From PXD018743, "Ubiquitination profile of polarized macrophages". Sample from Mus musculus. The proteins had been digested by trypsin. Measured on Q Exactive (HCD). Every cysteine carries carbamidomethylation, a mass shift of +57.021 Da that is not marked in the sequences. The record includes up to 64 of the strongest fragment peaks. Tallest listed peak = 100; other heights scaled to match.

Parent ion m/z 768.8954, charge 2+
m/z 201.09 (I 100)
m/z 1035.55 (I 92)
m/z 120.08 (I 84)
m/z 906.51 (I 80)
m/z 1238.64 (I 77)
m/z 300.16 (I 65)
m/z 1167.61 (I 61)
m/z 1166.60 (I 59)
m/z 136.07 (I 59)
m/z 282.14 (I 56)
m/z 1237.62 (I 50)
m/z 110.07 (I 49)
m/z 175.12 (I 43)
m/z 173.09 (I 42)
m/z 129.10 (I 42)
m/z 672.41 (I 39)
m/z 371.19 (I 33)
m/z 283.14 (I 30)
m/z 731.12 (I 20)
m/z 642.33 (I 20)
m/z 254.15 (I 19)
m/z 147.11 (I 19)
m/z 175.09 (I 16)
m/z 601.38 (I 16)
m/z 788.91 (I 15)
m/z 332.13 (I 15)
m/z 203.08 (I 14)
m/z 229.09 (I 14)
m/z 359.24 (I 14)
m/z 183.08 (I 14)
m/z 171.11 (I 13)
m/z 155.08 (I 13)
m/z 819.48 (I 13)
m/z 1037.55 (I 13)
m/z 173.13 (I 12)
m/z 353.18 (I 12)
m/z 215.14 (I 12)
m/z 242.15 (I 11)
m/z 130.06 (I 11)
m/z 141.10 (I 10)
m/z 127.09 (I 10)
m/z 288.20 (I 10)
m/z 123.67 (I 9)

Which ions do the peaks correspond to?
175.12 (y1+ +R), 288.20 (y2+ +L), 359.24 (y3+ +A), 601.38 (y4+ +K[GG]), 672.41 (y5+ +A), 819.48 (y6+ +F), 906.51 (y7+ +S), 1035.55 (y8+ +E), 1166.60 (y9+ +M), 1237.62 (y10+ +A), 201.09 (b2+ +EA), 300.16 (b3+ +V), 371.19 (b4+ +A), 183.08 (b2-H2O+), 282.14 (b3-H2O+), 353.18 (b4-H2O+), 173.09 (a2+), 171.11 (int(AV)), 175.09 (int(AM-CO)), 203.08 (int(AM)), 242.15 (int(AVA)), 332.13 (int(AME)), 120.08 (immonium F), 1167.61 (y9+ isotope)

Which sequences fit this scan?
  EAVAMESFAK[GG]ALR | 0.99

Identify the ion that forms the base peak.
Peak at m/z 201.09, assigned b2+: the first 2 residues (EA), charge 1+.

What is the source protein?
T-complex protein 1 subunit beta (Cct2, P80314), residues 432 to 444.

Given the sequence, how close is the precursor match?
The error is -0.2 ppm, given a calculated m/z of 768.8956.